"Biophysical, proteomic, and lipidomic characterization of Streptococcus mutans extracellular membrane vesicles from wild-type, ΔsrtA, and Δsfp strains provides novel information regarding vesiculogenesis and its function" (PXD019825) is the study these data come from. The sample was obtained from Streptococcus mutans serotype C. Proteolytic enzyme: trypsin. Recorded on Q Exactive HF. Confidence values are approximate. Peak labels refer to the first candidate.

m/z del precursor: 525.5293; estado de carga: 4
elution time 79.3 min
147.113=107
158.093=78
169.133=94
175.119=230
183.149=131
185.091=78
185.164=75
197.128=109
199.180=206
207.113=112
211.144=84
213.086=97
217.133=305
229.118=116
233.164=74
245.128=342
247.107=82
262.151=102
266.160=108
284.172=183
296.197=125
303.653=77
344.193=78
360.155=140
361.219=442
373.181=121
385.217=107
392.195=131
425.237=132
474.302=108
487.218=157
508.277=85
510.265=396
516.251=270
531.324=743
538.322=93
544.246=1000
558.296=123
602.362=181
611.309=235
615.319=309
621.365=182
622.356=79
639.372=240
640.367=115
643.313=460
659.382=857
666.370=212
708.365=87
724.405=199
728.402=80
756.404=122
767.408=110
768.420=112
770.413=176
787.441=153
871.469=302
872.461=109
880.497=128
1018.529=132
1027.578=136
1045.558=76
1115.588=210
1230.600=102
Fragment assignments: {"147.113": "y1", "284.172": "y2", "207.113": "y3++", "510.265": "y4", "611.309": "y5", "724.405": "y6", "871.469": "y7", "1018.529": "y8", "1115.588": "y9", "558.296": "y9++", "1230.600": "y10", "373.181": "b3", "487.218": "b4", "544.246": "b5", "643.313": "b6", "756.404": "b7", "266.160": "y2-H2O", "516.251": "a5", "615.319": "a6", "728.402": "a7", "360.155": "int(DPF)", "392.195": "int(PFF)"}
Peptide call: RSENGVIIDPFFLTPEHK
Match probability: 0.99
Molecular formula: C96H147N25O28
Bond coverage: 15 of 17
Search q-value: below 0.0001
Source protein: Inosine-5'-monophosphate dehydrogenase (guaB, A0AAX1K1D5)
Protein positions: 92-109
Precursor neutral mass: 2098.088 Da
Order not fixed by the main ion series: R1-E3